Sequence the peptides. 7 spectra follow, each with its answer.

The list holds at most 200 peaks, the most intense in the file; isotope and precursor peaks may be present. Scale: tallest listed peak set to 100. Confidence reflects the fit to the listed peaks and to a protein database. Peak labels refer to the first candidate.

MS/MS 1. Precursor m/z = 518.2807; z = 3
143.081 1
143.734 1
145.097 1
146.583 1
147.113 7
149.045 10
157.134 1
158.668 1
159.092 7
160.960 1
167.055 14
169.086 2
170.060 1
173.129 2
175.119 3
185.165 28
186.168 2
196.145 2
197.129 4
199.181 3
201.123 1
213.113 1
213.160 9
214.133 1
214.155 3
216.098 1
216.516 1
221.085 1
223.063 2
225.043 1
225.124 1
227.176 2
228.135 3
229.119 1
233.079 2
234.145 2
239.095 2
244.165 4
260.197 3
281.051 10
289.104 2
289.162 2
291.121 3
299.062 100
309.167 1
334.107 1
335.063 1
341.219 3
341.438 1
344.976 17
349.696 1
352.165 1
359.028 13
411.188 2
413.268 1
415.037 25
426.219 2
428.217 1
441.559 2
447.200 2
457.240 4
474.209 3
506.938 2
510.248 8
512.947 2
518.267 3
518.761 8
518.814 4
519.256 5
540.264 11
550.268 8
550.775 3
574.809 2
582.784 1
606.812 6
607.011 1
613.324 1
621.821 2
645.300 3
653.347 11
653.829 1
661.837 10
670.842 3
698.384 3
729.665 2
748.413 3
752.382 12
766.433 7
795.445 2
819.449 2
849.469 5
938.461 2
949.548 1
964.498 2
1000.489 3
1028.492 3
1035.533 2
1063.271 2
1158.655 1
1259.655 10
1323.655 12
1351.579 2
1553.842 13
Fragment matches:
  175.119 y1
  289.162 y2
  426.219 y3
  540.264 y4
  653.347 y5
  766.433 y6
  457.240 y7 2+
  1028.492 y8
  550.268 y9 2+
  606.812 y10 2+
  670.842 y11 2+
  213.160 b2
  341.219 b3
  849.469 y7-CH4SO
  964.498 y8-CH4SO
  1035.533 y9-CH4SO
  518.267 y9-CH4SO 2+
  574.809 y10-CH4SO 2+
  1323.655 y11-NH3
  661.837 y11-H2O 2+
  185.165 a2
  334.107 int. ADM(ox)
  428.217 int. QLAD
  186.168 a2 M+1
  550.775 y9 2+ M+1
Plausible peptides: {"LVQLADM(ox)LLNHNR": "99%"}
Explained intensity: 28%
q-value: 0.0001
Protein: Myb-binding protein 1A (Mybbp1a, Q7TPV4)
Order taken from the database: L1-V2

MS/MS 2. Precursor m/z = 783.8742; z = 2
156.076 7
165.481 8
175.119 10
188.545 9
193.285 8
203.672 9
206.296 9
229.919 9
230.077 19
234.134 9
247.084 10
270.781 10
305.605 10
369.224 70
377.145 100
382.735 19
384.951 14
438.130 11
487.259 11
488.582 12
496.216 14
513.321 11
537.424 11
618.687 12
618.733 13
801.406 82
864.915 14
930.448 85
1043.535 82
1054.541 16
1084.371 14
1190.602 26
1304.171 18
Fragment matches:
  175.119 y1
  369.224 y3
  801.406 y7
  930.448 y8
  1043.535 y9
  1190.602 y10
  230.077 b2
  377.145 b3
Plausible peptides: {"NDFFLEGPFMPPR": "99%"}
Explained intensity: 62%
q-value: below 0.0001
Protein: Eukaryotic translation initiation factor 4 gamma 2 (Eif4g2, G3XA17)
Order taken from the database: N1-D2, G7-M10

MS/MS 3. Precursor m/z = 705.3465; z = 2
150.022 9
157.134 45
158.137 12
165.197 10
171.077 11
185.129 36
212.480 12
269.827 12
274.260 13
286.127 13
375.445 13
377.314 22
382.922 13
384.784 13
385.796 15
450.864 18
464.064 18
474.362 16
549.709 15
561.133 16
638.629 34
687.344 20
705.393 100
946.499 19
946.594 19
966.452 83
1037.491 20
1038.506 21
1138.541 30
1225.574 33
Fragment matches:
  966.452 y9
  1037.491 y10
  1138.541 y11
  1225.574 y12
  185.129 b2
  157.134 a2
  158.137 a2 M+1
Plausible peptides: {"ALSTAQDSEAAFAK": "90%"}
Explained intensity: 36%
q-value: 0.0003
Protein: Telomeric repeat-binding factor 2 (Terf2, O35144)
Order taken from the database: A1-L2, Q6-K14

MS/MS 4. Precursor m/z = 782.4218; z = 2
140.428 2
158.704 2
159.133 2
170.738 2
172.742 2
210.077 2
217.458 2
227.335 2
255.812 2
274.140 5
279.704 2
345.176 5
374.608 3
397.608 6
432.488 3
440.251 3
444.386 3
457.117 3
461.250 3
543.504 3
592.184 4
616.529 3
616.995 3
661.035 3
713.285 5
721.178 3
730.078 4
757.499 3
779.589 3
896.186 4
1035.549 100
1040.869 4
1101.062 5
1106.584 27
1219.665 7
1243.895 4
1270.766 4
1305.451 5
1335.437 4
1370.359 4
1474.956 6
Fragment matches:
  1035.549 y9
  1106.584 y10
  1219.665 y11
  274.140 b3
  345.176 b4
  440.251 b5-H2O
Plausible peptides: {"SSVALAPALVETYSR": "90%"}
Explained intensity: 55%
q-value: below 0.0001
Protein: Mediator of RNA polymerase II transcription subunit 23 (Med23, Q80YQ2)
Order taken from the database: S1-V3, P7-R15

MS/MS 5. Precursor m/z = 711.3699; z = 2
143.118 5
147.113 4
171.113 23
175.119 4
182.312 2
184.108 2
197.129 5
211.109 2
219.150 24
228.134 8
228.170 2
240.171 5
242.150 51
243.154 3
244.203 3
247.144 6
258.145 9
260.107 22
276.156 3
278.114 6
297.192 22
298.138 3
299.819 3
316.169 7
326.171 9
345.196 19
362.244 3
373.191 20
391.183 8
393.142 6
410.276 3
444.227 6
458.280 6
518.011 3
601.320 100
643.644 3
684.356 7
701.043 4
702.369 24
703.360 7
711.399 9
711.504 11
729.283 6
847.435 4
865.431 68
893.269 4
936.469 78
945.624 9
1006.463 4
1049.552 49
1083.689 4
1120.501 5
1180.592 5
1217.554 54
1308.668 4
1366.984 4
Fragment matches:
  147.113 y1
  276.156 y2
  391.183 y3
  601.320 y5
  702.369 y6
  865.431 y7
  936.469 y8
  1049.552 y9
  1180.592 y10
  171.113 b2
  242.150 b3
  373.191 b4
  258.145 y2-H2O
  684.356 y6-H2O
  143.118 a2
  345.196 a4
  260.107 int. GAM
  316.169 int. AML
  326.171 int. PLD
  243.154 b3 M+1
Plausible peptides: {"IGAMLAYTPLDEK": "99%"}
Explained intensity: 67%
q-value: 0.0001
Order taken from the database: I1-G2, P9-L10

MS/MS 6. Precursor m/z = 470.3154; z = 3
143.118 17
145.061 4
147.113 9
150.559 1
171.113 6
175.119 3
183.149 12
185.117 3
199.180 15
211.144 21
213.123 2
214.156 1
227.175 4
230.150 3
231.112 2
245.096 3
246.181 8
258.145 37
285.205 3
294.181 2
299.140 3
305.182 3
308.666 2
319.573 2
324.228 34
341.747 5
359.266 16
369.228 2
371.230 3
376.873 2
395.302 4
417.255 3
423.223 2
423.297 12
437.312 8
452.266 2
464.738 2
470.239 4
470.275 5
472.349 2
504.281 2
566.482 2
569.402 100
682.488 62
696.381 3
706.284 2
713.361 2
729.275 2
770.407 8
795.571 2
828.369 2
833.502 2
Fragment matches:
  147.113 y1
  246.181 y2
  359.266 y3
  294.181 y5 2+
  227.175 b2
  199.180 a2
Plausible peptides: {"ILILQKLNNLVK": "90%"}
Explained intensity: 12%
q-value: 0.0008
Protein: Poly(A) polymerase beta (Papolb, Q9WVP6)
Order taken from the database: I3-L7

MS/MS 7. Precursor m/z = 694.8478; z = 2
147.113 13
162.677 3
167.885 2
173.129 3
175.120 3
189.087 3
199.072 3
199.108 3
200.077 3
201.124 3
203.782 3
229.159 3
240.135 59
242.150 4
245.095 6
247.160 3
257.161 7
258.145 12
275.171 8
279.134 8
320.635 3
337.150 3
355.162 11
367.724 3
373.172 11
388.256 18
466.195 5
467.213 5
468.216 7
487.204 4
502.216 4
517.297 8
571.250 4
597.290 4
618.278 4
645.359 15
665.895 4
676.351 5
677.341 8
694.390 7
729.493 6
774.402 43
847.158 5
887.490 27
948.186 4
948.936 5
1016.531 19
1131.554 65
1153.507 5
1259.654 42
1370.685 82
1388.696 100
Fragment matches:
  147.113 y1
  275.171 y2
  388.256 y3
  517.297 y4
  645.359 y5
  774.402 y6
  887.490 y7
  1016.531 y8
  1131.554 y9
  1259.654 y10
  258.145 b2
  373.172 b3
  502.216 b4
  257.161 y2-H2O
  240.135 b2-H2O
  355.162 b3-H2O
  597.290 b5-H2O
  1388.696 precursor
  242.150 int. LQ
  487.204 int. DELE
Plausible peptides: {"EKDELEQELQK": "99%"}
Explained intensity: 69%
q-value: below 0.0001
Protein: Microtubule cross-linking factor 1 (Mtcl1, Q3UHU5)
Order taken from the database: none

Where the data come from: Source species: Mus musculus. Desthiobiotinylated in vitro transcribed RNA probes on streptavidin beads incubated with differentiated CAD or N2a cell lysate; eluates TCA-precipitated, microwave-assisted trypsin digestion; nanoAcquity UPLC with Q Exactive, HCD; MaxQuant label-free. The proteins had been digested by trypsin. Instrument used: Q Exactive HF. Fragment m/z values are singly charged equivalents where a charge could be assigned, and as recorded otherwise.